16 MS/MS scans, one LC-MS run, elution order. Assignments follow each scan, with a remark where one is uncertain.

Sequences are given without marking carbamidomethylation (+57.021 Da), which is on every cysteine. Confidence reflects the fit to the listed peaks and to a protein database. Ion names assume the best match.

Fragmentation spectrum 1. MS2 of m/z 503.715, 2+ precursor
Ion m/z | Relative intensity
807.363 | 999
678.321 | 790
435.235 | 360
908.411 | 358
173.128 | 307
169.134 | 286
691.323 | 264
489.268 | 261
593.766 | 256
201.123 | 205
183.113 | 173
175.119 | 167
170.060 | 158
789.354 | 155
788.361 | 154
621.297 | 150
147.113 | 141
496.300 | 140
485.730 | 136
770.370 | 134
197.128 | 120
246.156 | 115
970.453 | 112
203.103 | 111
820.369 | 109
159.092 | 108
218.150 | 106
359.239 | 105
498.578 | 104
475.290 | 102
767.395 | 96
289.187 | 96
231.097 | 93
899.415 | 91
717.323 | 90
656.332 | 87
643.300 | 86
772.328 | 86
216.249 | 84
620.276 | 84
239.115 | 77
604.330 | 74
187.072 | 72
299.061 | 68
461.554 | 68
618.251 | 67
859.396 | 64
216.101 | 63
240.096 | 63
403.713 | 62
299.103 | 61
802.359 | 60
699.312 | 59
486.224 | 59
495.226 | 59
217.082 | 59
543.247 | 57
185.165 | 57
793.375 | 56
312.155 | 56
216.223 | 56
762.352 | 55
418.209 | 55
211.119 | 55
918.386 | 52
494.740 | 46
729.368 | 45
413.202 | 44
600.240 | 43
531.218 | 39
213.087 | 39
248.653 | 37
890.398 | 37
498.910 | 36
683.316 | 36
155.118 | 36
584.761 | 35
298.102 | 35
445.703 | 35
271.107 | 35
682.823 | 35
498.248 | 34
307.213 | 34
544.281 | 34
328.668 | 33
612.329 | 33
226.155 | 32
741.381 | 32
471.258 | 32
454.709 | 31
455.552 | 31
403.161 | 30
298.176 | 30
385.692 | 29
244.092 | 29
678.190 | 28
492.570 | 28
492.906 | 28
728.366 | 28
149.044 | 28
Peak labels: -
Possible identities: no confident match

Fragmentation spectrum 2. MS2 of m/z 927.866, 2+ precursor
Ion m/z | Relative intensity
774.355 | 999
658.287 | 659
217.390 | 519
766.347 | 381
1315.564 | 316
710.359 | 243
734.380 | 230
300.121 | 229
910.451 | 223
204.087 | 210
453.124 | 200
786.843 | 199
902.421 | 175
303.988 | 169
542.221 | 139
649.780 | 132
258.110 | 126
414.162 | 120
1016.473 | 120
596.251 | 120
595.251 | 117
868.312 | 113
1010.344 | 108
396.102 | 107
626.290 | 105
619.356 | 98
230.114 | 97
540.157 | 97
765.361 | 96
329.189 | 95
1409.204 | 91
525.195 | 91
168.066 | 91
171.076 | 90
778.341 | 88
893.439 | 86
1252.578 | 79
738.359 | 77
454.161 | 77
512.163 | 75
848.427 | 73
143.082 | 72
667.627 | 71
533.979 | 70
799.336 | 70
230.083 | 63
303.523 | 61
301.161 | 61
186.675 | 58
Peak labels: -
Possible identities: unknown

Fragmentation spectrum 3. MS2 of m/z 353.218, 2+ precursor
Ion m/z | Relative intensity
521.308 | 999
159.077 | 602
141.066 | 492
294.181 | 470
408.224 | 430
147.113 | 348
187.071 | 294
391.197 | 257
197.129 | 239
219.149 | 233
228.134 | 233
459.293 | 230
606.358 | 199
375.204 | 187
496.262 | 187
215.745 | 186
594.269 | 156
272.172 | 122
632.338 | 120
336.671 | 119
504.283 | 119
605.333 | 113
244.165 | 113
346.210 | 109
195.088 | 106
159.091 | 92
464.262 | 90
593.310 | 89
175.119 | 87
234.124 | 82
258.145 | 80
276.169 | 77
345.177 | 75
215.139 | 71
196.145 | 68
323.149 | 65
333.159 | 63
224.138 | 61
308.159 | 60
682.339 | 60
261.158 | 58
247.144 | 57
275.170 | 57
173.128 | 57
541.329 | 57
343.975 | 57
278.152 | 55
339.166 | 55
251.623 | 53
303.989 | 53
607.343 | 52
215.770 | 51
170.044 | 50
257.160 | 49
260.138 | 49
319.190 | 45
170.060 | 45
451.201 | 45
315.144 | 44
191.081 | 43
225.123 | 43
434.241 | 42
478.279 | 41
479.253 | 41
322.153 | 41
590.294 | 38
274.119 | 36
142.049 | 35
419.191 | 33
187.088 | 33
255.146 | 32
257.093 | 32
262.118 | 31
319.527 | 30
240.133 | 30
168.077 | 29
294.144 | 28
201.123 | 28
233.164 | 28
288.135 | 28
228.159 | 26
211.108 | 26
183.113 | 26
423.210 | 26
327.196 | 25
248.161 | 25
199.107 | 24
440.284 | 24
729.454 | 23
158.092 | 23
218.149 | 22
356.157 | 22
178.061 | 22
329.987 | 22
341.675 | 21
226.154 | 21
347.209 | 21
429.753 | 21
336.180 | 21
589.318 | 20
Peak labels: -
Possible identities: no peptide assigned

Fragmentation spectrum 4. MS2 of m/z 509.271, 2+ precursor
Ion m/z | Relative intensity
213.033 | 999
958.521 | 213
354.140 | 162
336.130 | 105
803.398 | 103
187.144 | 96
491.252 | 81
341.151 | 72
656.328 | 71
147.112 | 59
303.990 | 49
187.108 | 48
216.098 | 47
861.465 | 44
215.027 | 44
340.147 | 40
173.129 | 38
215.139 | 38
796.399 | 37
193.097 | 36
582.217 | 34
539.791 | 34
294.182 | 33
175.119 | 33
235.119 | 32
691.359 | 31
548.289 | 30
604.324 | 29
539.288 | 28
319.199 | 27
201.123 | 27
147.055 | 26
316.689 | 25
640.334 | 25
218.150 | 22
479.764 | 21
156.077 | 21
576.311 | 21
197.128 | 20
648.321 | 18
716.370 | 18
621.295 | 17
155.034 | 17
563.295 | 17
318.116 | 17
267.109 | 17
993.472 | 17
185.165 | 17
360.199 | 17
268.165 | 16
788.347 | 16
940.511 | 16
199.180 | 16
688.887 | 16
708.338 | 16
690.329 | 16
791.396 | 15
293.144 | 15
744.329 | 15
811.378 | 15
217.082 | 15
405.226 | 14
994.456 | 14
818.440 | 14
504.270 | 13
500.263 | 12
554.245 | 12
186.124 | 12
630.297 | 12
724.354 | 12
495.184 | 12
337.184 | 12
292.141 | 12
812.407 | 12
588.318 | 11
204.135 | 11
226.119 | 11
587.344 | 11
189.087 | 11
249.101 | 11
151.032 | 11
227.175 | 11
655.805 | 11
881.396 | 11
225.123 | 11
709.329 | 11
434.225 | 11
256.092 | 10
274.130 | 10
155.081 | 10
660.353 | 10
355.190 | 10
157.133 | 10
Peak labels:
* 175.12 = y1
* 187.14 = a2
* 197.13 = b2-H2O
* 215.14 = b2
* 360.20 = y3
* 500.26 = parent-H2O^2
* 640.33 = b7-H2O
* 716.37 = y7
* 803.40 = y8
Possible identities:
1) TLSGALDNAR (prob. 60%)
2) other (prob. 40%)

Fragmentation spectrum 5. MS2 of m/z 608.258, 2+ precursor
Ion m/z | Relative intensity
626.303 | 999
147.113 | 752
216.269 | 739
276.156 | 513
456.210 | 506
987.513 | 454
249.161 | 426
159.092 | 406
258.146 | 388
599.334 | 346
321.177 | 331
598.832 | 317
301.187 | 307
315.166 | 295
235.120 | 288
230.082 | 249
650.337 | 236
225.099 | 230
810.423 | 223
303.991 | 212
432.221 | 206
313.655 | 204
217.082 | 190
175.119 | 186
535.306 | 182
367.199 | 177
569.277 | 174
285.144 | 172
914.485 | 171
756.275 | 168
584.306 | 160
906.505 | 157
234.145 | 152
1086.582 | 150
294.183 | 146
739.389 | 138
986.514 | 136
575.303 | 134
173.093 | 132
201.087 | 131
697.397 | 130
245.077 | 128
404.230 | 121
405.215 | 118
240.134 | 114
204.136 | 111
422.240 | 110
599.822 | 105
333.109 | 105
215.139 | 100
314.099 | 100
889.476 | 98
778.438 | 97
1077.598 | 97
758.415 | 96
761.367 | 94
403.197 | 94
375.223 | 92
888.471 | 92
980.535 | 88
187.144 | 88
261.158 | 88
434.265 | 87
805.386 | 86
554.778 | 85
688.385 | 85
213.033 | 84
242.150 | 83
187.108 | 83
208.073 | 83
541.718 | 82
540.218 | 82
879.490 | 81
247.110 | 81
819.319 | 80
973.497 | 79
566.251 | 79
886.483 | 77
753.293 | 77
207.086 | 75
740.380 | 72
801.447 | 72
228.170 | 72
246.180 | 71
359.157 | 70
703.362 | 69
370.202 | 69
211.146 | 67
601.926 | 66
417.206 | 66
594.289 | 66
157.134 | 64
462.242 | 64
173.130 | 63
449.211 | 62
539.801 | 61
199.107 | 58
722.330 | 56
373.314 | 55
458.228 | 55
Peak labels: -
Possible identities: no peptide assigned

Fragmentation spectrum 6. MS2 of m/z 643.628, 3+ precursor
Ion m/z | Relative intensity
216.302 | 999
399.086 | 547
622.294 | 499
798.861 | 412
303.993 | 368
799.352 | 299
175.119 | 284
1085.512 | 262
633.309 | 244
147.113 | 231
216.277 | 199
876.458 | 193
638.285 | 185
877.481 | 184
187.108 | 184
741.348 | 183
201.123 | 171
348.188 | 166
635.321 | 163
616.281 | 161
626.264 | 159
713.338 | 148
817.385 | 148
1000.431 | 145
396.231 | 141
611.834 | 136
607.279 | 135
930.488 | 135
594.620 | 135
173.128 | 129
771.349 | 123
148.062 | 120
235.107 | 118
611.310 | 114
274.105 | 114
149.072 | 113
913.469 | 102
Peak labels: -
Possible identities: unidentified

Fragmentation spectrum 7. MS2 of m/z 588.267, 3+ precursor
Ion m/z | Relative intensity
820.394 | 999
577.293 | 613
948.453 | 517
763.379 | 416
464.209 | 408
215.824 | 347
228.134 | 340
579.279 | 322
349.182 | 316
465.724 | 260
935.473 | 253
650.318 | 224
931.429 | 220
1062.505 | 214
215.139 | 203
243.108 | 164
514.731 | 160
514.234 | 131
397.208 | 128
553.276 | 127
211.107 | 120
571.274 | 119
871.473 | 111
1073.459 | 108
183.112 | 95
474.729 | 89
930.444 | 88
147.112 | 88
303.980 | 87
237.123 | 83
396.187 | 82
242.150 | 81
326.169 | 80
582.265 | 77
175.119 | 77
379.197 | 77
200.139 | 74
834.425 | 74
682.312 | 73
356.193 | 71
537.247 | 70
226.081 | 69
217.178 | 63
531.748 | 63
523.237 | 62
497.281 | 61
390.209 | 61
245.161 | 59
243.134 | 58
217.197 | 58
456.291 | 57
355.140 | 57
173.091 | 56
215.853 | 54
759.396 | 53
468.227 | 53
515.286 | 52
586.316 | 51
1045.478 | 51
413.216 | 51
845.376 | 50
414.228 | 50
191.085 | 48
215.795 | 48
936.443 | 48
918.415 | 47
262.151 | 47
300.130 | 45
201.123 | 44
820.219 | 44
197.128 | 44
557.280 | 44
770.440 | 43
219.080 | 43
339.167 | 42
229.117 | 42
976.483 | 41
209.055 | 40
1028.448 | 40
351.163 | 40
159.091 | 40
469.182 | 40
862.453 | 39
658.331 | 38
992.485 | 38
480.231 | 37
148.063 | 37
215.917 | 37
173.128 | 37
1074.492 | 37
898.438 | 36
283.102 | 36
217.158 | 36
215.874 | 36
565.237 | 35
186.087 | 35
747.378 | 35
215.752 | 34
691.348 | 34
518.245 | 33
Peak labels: -
Possible identities: not identified
Several fragments fit a peptide of similar m/z: INQGWLDSSR/2 at m/z 588.29, with y1 175.12, b2 228.13, y2 262.15, y3 349.18, b3 356.19, b4 413.22, y4 464.21, y5 577.29, y6 763.38, y7 820.39, y8 948.45

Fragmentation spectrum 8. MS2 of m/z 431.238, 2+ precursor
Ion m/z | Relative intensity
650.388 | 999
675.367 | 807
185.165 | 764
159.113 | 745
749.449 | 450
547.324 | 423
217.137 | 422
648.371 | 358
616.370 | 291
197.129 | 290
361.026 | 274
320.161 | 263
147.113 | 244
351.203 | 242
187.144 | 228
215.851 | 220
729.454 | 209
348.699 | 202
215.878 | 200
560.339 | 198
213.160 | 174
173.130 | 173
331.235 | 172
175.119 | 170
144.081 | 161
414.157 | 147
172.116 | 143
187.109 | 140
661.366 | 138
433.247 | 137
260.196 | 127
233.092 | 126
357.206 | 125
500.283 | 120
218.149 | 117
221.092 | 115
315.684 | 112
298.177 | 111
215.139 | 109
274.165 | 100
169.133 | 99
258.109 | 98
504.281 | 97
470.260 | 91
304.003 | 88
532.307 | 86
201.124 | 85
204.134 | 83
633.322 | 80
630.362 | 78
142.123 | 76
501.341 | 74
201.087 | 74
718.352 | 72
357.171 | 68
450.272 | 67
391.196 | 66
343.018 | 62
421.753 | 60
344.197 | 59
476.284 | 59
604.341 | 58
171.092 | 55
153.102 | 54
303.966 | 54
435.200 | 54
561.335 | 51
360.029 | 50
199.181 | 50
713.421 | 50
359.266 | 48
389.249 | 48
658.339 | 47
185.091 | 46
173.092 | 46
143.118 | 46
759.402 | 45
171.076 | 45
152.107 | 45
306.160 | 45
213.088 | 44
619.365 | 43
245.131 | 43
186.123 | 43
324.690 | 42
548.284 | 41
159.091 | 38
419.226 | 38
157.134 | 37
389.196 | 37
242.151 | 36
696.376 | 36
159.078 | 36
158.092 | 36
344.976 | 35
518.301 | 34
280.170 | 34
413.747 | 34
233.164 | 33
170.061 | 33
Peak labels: -
Possible identities: none found

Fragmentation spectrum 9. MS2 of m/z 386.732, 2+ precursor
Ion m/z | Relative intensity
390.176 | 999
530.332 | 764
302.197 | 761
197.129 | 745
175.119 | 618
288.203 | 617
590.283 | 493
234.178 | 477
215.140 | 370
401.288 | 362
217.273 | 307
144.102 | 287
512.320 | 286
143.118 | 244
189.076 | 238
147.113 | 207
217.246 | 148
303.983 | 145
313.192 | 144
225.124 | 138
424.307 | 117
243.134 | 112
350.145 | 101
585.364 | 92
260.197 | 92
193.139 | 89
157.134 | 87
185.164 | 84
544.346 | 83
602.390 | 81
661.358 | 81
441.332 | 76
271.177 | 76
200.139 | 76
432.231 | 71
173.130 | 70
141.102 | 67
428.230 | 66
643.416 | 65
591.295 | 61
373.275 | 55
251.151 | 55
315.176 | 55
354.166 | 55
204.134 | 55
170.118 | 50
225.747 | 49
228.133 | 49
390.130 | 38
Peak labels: -
Possible identities: unknown

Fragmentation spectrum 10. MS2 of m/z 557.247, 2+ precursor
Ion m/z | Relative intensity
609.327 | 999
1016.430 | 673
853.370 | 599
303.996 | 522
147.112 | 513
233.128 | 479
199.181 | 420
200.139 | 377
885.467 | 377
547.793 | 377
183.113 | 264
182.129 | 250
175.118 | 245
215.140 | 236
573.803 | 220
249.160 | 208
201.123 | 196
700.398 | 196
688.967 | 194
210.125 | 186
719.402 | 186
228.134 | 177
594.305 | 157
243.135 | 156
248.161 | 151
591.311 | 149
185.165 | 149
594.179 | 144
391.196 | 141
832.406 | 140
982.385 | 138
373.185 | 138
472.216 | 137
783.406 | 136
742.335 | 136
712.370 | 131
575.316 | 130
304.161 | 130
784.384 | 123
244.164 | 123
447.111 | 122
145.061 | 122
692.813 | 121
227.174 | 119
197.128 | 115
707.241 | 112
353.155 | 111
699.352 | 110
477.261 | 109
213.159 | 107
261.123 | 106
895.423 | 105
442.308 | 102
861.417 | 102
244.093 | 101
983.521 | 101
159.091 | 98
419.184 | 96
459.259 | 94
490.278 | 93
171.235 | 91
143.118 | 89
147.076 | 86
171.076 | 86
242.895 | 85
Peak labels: -
Possible identities: unknown

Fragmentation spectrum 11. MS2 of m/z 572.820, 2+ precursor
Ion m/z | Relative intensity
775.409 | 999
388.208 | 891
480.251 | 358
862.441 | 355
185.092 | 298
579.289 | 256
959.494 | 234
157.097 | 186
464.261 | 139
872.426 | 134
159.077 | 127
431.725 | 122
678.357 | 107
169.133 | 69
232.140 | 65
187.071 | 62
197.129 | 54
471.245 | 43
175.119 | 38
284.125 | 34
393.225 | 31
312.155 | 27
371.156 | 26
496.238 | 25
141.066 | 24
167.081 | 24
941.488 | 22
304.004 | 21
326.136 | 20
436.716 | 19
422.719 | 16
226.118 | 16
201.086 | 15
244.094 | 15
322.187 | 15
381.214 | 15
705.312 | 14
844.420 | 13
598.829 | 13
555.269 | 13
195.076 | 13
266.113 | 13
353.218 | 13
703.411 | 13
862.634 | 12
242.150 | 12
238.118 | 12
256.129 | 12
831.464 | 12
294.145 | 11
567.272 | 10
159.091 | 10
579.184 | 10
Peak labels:
* 175.12 = y1
* 201.09 = b2
* 464.26 = y8-NH3^2
* 703.41 = y6
* 831.46 = y7
Possible identities:
1) AELQQVLSTR (prob. 35%)
2) other (prob. 65%)
Further peaks fit a co-eluting peptide: DAPSPVDAAFR/2 at m/z 573.28, with b2 187.07, b3 284.13, y2 322.19, b4 371.16, y3 393.23, y5 579.29, y6 678.36, y7 775.41, y8 862.44, y9 959.49

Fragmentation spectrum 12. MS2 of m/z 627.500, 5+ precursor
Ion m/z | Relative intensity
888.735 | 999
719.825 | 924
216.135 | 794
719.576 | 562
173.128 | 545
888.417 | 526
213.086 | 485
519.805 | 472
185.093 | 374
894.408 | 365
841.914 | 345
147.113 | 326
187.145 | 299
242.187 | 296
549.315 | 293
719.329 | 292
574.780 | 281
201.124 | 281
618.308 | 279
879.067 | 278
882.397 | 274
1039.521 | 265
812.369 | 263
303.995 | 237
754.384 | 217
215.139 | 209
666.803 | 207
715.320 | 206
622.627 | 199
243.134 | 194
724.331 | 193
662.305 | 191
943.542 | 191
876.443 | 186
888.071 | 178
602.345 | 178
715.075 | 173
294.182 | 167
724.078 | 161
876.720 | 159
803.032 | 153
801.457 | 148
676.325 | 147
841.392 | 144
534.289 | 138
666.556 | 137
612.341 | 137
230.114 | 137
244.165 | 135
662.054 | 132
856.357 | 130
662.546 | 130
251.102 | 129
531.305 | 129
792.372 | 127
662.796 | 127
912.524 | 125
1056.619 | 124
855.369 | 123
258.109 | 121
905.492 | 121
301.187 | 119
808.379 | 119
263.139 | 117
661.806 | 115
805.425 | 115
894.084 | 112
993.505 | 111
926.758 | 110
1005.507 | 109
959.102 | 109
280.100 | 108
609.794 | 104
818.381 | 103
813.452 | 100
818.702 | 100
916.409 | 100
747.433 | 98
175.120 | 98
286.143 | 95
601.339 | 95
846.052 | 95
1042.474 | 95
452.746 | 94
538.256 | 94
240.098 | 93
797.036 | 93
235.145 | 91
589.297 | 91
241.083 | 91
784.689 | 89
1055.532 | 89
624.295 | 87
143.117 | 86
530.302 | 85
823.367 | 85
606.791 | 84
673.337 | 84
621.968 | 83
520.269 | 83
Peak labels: -
Possible identities: unassigned

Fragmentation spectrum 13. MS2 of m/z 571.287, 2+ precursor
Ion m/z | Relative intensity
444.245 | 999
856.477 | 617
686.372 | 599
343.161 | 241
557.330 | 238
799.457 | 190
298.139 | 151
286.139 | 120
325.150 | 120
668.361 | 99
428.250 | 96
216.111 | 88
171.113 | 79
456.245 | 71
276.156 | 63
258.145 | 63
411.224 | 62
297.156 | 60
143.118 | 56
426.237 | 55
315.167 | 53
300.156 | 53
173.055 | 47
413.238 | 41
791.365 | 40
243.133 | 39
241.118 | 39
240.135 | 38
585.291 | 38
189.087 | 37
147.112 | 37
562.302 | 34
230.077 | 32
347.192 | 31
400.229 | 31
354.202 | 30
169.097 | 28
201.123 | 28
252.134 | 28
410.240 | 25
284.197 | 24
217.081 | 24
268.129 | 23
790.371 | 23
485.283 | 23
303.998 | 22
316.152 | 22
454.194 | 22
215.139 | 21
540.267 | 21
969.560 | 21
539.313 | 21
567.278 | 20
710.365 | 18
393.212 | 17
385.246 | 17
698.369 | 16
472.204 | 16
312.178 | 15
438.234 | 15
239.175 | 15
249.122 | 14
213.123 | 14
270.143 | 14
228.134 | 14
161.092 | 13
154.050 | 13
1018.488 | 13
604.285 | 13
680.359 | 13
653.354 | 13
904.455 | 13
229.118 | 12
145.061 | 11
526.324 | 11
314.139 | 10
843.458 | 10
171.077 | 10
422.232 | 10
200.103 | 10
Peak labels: -
Possible identities: unknown

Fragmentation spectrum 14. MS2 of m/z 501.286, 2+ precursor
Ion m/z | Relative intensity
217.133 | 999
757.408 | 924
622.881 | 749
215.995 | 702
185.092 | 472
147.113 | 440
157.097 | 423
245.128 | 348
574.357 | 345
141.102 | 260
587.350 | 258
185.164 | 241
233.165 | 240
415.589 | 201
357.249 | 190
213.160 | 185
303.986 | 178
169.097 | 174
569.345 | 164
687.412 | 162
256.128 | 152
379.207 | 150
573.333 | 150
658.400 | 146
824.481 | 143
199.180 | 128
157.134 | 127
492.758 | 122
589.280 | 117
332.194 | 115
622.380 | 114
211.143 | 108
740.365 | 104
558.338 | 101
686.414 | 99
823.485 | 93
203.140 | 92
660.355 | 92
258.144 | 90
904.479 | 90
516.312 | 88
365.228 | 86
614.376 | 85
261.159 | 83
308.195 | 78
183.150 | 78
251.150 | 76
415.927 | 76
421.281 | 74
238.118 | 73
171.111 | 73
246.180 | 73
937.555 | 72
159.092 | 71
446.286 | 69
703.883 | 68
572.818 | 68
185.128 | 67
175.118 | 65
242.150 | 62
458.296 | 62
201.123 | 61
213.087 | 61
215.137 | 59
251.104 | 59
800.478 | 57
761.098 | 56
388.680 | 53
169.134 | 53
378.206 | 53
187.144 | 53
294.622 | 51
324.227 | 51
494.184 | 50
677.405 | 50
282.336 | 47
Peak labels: -
Possible identities: unassigned

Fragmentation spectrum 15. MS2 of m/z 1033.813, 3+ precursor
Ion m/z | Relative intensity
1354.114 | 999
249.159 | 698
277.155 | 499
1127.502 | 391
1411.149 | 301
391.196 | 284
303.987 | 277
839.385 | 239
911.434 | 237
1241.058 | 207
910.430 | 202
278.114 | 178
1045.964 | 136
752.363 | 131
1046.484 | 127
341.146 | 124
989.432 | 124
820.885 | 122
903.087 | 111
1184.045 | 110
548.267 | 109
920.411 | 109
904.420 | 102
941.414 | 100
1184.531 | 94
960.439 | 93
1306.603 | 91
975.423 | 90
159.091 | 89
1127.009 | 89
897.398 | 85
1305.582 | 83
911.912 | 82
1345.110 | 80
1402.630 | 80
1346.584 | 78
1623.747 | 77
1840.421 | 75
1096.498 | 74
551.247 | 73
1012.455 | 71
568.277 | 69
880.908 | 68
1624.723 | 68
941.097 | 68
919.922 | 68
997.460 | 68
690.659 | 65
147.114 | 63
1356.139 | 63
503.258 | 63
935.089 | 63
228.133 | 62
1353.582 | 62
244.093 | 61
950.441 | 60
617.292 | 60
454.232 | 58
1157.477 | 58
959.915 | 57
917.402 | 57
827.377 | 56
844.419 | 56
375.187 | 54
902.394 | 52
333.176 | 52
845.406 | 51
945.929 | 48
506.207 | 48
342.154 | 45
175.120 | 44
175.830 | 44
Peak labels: -
Possible identities: unidentified

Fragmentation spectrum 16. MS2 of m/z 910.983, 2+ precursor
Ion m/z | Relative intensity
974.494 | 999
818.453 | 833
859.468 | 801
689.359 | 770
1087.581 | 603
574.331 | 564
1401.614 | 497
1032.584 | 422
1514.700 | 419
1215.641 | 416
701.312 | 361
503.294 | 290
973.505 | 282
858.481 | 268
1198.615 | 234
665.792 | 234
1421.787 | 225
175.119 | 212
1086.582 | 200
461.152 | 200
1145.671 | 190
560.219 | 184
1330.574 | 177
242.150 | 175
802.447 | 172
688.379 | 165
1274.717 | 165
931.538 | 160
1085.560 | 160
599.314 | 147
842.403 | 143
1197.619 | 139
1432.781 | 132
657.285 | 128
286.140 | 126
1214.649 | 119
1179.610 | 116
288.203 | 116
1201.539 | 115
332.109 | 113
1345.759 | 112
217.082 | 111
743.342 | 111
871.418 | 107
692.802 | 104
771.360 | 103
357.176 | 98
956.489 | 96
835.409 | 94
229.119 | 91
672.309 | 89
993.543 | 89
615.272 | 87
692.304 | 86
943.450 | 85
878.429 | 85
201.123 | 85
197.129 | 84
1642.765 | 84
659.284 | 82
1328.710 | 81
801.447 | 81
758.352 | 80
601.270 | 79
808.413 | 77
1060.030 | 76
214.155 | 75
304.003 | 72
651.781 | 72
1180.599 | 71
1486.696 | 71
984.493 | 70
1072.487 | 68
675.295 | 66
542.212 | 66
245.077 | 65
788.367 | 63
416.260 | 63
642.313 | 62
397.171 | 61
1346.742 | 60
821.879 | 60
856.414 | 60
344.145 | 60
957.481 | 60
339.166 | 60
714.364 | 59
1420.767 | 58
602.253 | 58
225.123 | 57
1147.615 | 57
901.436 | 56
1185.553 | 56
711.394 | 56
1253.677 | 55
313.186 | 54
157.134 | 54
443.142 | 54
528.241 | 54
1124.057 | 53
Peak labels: -
Possible identities: none found
Several fragments fit a peptide of similar m/z: SATQSAEITIPVTFQAR/2 at m/z 910.48, with y1 175.12, b7 675.30, y7 818.45, y8 931.54, y9 1032.58, y10 1145.67, y11 1274.72, y13 1432.78

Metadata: Species: Bos taurus. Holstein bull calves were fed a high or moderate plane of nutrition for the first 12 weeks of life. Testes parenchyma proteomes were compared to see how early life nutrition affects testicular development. Sample details: material: testes parenchyma. Digestion was done with trypsin. Acquired on Q Exactive with HCD.